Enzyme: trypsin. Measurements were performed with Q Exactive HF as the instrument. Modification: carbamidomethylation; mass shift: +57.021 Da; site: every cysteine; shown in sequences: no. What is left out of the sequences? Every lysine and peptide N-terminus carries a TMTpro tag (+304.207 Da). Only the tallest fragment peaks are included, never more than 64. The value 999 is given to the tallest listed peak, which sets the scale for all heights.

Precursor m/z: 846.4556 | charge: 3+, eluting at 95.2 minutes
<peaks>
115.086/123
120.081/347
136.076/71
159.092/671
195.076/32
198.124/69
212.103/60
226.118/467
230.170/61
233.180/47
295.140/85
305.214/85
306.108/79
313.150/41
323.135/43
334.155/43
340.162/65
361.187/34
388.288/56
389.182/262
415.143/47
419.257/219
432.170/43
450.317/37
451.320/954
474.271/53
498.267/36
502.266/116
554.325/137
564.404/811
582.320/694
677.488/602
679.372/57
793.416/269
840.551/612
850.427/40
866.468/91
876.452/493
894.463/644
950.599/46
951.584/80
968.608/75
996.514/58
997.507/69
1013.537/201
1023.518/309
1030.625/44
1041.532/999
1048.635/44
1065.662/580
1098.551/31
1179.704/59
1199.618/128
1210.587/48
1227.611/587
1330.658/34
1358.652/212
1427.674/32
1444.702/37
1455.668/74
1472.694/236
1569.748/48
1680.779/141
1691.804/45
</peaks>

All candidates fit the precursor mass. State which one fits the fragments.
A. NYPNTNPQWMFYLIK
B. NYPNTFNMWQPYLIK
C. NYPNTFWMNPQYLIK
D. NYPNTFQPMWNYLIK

Candidate C: NYPNTFWMNPQYLIK.

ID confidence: 0.99
Annotation: 120.081 is immonium F; 136.076 is immonium Y; 159.092 is immonium W; 198.124 is internal-PQ-CO; 212.103 is internal-PN; 226.118 is internal-PQ; 295.140 is internal-PNT-H2O; 305.214 is intact tag; 313.150 is internal-PNT; 334.155 is internal-FW; 340.162 is internal-NPQ; 389.182 is internal-PQY; 419.257 is b1; 432.170 is internal-WMN; 451.320 is y1; 502.266 is internal-PQYL; 554.325 is a2; 564.404 is y2; 582.320 is b2; 677.488 is y3; 679.372 is b3; 793.416 is b4; 840.551 is y4; 866.468 is a5; 876.452 is b5-H2O; 894.463 is b5; 951.584 is y5-NH3; 968.608 is y5; 1013.537 is a6; 1023.518 is b6-H2O; 1041.532 is b6; 1048.635 is y6-NH3; 1065.662 is y6; 1179.704 is y7; 1199.618 is a7; 1210.587 is b7-NH3; 1227.611 is b7; 1330.658 is a8; 1358.652 is b8; 1444.702 is a9; 1455.668 is b9-NH3; 1472.694 is b9; 1569.748 is b10; 1680.779 is b11-NH3